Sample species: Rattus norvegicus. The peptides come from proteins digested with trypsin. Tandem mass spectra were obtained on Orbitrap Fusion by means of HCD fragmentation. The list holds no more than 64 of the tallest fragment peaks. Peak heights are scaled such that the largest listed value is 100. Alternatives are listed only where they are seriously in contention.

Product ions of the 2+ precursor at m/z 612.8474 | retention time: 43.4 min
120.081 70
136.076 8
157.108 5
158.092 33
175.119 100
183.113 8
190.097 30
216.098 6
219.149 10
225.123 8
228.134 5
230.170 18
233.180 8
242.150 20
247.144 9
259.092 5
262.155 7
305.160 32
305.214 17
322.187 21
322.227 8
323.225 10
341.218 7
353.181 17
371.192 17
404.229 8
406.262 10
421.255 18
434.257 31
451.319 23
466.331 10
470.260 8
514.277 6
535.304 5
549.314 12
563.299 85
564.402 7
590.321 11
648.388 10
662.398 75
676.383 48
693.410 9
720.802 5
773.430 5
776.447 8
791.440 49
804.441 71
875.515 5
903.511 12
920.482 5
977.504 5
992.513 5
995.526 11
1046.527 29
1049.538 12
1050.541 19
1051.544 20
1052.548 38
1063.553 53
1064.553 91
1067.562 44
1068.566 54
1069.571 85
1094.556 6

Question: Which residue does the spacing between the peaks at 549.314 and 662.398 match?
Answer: A difference of 113.084 is observed; it matches leucine or isoleucine (L/I), residue mass 113.084.

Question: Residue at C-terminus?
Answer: Arginine, symbol R.

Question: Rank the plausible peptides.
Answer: (tmtpro)-EELQVFR, probability 0.85; or (tmtpro)-EEIQVFR, probability 0.10

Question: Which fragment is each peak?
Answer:
y1+: 175.119
y2+: 322.187
y3+: 421.255
y4+: 549.314
y5+: 662.398
y6+: 791.440
b1+: 434.257
b2+: 563.299
b3+: 676.383
b4+: 804.441
b5+: 903.511
y1-H2O+: 157.108
y1-NH3+: 158.092
y2-NH3+: 305.160
y3-NH3+: 404.229
y6-H2O+: 773.430
a1+: 406.262
a2+: 535.304
a3+: 648.388
a4+: 776.447
a5+: 875.515
int VF-CO: 219.149
int QV: 228.134
int LQ: 242.150
int VF: 247.144
int LQV: 341.218
int ELQ-H2O: 353.181
int ELQ: 371.192
int ELQV: 470.260
Imm-F: 120.081
cleaved tag: 305.214

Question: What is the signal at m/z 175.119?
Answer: That's y1+ at m/z 175.119, in other words the last residue (R), charge 1+.

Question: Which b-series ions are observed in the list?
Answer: b1, b2, b3, b4 and b5.

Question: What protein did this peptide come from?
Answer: WD repeat domain 33 (Wdr33, A0ABK0M1Z4), residues 322 to 328 (shared; other genes: 1).